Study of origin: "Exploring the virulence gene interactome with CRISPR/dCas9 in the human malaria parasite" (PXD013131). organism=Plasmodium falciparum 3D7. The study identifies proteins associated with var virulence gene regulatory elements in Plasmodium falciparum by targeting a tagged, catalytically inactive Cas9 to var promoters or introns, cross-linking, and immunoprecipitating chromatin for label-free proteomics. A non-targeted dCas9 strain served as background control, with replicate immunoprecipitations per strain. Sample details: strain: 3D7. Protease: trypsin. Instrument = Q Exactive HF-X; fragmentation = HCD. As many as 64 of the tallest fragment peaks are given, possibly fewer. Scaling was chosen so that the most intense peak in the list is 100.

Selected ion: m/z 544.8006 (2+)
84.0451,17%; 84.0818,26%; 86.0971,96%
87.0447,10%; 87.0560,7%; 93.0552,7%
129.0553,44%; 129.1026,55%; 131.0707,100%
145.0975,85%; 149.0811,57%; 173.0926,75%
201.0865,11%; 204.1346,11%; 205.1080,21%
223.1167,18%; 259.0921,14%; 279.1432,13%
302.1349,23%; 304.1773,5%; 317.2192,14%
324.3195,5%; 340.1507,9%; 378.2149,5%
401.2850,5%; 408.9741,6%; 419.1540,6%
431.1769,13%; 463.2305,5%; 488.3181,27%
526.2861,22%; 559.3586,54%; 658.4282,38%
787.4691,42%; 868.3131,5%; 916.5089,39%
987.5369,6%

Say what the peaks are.
m/z 401.2850: y3
m/z 488.3181: y4
m/z 559.3586: y5
m/z 658.4282: y6
m/z 787.4691: y7
m/z 916.5089: y8
m/z 987.5369: y9
m/z 173.0926: b2
m/z 302.1349: b3
m/z 431.1769: b4
m/z 145.0975: a2
m/z 201.0865: internal AE
m/z 259.0921: internal EE
m/z 84.0451: imm E-H2O
m/z 86.0971: imm L/I

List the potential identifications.
* TAEEVASLIR, 99%

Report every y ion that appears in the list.
y3, y4, y5, y6, y7, y8 and y9.

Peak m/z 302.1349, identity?
Identity of m/z 302.1349: b3 - the first 3 residues (TAE), charge 1+.

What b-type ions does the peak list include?
b2, b3 and b4.